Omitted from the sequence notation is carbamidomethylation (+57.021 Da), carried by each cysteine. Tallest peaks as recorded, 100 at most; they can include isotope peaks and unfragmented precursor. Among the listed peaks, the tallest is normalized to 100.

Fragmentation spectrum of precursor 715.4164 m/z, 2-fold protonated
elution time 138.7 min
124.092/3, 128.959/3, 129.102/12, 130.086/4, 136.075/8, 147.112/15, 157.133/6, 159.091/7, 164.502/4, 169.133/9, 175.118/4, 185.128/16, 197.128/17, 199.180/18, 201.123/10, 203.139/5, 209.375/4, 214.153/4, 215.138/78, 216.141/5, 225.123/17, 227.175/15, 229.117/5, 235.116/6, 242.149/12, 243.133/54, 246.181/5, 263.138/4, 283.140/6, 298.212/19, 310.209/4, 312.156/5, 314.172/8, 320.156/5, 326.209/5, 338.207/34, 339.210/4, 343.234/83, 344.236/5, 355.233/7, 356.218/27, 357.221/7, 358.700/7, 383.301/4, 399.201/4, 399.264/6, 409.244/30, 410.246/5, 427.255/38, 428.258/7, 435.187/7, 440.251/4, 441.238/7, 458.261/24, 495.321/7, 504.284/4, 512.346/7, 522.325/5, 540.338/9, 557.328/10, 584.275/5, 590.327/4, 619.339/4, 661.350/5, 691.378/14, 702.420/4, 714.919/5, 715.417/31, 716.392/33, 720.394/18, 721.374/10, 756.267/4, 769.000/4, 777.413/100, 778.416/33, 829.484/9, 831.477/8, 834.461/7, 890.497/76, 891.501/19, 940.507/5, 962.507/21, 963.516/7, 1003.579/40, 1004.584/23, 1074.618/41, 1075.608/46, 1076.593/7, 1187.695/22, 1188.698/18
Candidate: EILALIGYVDPVK
Certainty: 0.99
Modifications: none
Precursor mass error: -3.2 ppm
Cleavages seen: 11 of 12
Marked peaks: 129.102: y1-H2O; 130.086: y1-NH3; 136.075: imm. Y; 147.112: y1; 157.133: int(LA-CO); 169.133: int(PV-CO); 185.128: int(LA); 197.128: int(PV); 199.180: int(IL-CO); 215.138: a2; 216.141: a2 13C; 225.123: b2-H2O; 227.175: int(IL); 243.133: b2; 246.181: y2; 263.138: int(YV); 298.212: int(ILA); 312.156: int(VDP); 326.209: y3-NH3; 338.207: b3-H2O; 339.210: b3-H2O 13C; 343.234: y3; 344.236: y3 13C; 355.233: int(ALIG); 356.218: b3; 357.221: b3 13C; 409.244: b4-H2O; 410.246: b4-H2O 13C; 427.255: b4; 428.258: b4 13C; 435.187: int(GYVD); 440.251: y4-H2O; 441.238: y4-NH3; 458.261: y4; 512.346: a5; 522.325: b5-H2O; 540.338: b5; 557.328: y5; 715.417: prec++; 720.394: y6; 777.413: y7; 778.416: y7 13C; 890.497: y8; 891.501: y8 13C; 1003.579: y9; 1004.584: y9 13C; 1074.618: y10; 1187.695: y11; 1188.698: y11 13C

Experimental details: Origin (species): Homo sapiens. Protein digestion was performed with trypsin. Acquisition instrument: Orbitrap Fusion Lumos.